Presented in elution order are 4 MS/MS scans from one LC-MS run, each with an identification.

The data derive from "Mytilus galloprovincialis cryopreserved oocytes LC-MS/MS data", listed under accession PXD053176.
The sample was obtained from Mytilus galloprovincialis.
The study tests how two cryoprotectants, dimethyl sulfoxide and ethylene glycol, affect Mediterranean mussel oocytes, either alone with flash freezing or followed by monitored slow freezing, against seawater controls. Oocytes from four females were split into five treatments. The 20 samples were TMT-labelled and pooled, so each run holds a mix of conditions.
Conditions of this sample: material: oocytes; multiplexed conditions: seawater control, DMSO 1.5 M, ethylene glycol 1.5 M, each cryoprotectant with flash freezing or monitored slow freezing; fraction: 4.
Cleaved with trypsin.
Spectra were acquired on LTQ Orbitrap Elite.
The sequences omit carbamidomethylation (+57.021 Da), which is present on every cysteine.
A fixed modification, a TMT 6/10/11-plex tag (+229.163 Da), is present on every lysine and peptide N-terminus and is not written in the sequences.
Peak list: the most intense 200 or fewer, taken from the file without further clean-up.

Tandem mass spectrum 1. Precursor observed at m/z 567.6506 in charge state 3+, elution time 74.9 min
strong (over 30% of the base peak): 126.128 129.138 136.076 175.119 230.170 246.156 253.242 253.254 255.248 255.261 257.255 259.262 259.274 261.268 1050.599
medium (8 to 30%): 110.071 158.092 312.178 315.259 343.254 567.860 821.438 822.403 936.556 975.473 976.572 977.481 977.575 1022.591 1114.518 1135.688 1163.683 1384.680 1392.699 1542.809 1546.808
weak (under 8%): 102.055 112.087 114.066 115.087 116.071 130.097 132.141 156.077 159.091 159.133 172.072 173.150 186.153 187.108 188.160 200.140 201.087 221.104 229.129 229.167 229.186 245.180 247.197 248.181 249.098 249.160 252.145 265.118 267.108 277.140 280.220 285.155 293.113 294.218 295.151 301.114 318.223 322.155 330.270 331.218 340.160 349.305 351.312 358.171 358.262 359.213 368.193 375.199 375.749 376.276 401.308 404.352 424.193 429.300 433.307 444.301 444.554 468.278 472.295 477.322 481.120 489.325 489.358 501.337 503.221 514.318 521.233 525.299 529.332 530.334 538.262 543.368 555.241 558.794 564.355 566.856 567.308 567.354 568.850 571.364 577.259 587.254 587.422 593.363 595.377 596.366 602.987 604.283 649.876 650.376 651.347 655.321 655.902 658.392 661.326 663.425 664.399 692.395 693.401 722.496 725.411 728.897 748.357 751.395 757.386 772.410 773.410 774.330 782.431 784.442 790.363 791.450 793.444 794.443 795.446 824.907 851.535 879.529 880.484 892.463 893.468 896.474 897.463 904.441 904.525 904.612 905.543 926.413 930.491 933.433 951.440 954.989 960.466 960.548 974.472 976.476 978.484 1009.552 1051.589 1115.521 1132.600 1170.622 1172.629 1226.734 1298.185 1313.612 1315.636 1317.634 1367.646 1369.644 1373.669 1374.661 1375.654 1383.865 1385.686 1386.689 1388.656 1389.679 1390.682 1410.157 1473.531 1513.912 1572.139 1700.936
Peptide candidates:
#1 KYEGNLYEAR, 0.99
Share of listed intensity explained: 27% | Cleavages seen: 9 of 9 | Taxon: Mytilus galloprovincialis | Precursor neutral mass: 1699.930 Da
Annotation: 102.055 imm(E), 112.087 imm(R-NH3), 126.128 reporter ion, 129.138 reporter ion, 136.076 imm(Y), 158.092 y1-NH3, 175.119 y1, 229.129 y2-NH3, 230.170 tag ion, 246.156 y2, 294.218 b1(2+), 358.171 y3-NH3, 375.199 y3, 375.749 b2(2+), 521.233 y4-NH3, 538.262 y4, 587.422 b1, 651.347 y5, 722.496 a2, 748.357 y6-NH3, 822.403 y7, 851.535 a3, 879.529 b3, 936.556 b4, 1050.599 b5, 1114.518 y9, 1115.521 y9 iso1, 1135.688 a6, 1163.683 b6, 1700.936 prec

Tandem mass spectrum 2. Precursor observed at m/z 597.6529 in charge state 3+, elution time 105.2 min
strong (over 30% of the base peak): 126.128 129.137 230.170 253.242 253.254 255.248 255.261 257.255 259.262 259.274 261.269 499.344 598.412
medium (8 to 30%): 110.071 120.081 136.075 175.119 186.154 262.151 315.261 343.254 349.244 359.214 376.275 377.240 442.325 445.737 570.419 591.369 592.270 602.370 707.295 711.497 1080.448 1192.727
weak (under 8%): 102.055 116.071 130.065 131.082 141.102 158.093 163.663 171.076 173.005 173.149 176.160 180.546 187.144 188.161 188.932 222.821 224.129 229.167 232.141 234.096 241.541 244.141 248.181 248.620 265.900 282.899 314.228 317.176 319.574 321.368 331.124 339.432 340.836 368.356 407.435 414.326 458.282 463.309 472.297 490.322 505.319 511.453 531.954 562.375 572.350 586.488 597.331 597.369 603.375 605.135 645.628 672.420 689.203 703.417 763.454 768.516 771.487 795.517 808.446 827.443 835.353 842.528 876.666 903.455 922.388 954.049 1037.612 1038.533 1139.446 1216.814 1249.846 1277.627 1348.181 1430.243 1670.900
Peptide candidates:
#1 LVGVIGTSQDSQDSR, 0.90
Share of listed intensity explained: 25% | Cleavages seen: 11 of 14 | Taxon: Mytilus galloprovincialis | Precursor neutral mass: 1789.937 Da
Annotation: 126.128 reporter ion, 129.137 reporter ion, 158.093 y1-NH3, 175.119 y1, 230.170 tag ion, 244.141 y2-H2O, 262.151 y2, 315.261 a1, 343.254 b1, 414.326 a2, 442.325 b2, 499.344 b3, 592.270 y5, 707.295 y6, 711.497 b5, 768.516 b6, 835.353 y7, 922.388 y8, 1080.448 y10

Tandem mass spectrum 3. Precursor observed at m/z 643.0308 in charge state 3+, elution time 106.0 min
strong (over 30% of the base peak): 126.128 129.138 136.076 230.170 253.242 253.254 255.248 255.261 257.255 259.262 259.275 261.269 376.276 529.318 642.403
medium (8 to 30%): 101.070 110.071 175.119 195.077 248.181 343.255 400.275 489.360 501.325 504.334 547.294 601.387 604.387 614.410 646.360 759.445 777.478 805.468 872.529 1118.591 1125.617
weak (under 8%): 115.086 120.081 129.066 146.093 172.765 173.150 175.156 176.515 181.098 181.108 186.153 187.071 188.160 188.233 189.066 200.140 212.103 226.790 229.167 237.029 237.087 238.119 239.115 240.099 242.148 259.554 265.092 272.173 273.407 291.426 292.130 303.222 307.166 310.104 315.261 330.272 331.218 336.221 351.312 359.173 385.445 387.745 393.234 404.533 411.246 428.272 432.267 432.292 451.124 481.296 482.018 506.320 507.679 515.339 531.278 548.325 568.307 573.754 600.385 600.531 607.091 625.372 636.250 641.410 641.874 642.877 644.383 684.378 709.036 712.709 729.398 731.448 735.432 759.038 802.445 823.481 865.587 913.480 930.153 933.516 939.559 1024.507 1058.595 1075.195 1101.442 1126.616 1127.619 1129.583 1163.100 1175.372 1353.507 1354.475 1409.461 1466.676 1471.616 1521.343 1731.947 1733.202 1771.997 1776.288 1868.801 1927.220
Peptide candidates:
#1 TTDVILMDAHPAGK, 0.90
Share of listed intensity explained: 24% | Cleavages seen: 10 of 13 | Precursor neutral mass: 1926.071 Da
Annotation: 110.071 imm(H), 126.128 reporter ion, 129.138 reporter ion, 230.170 tag ion, 303.222 a1, 331.218 b1, 376.276 y1, 432.267 b2, 504.334 y3, 547.294 b3, 601.387 y4, 646.360 b4, 731.448 a5, 759.445 b5, 872.529 b6, 1118.591 b8

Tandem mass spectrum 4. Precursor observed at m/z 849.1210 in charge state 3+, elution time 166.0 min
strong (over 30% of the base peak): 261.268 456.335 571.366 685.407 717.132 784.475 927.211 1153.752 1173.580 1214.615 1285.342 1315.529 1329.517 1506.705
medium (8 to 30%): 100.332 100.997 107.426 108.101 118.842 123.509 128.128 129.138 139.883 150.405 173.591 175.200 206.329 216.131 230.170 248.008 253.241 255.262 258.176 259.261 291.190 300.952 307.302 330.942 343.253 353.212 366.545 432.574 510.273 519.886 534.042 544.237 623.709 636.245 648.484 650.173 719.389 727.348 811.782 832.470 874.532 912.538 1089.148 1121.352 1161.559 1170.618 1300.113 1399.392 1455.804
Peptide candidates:
#1 LIDNVQTNLDQTELAQTMLR, 0.90
Share of listed intensity explained: 27% | Cleavages seen: 8 of 19 | Taxon: Mytilus galloprovincialis | Precursor neutral mass: 2544.341 Da
Annotation: 128.128 reporter ion, 129.138 reporter ion, 230.170 tag ion, 343.253 b1, 456.335 b2, 571.366 b3, 685.407 b4, 719.389 y6, 784.475 b5, 832.470 y7, 912.538 b6, 1173.580 y10-NH3